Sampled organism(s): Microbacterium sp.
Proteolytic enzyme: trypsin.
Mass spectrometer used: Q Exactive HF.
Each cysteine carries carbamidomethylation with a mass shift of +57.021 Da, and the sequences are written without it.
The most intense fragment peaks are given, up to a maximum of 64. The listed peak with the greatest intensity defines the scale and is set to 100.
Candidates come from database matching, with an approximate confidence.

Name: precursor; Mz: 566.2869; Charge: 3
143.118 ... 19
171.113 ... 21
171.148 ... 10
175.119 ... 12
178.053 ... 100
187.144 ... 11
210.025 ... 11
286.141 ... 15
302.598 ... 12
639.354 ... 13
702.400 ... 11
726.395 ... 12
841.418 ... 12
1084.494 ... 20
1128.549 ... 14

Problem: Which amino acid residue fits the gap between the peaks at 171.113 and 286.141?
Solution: That is a gap of 115.028, so it matches aspartate (D) (residue mass 115.027).

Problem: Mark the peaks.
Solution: y(1) +R at 175.119, y(5) at 639.354, y(6) +S at 726.395, y(7) +D at 841.418, y(9) +NE at 1084.494, b(2) +VA at 171.113, b(3) +D at 286.141, a(2) at 143.118

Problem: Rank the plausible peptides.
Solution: VADLTLNEDSHEVVR [0.99]

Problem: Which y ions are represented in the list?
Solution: y1, y5, y6, y7 and y9.

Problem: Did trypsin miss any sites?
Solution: No.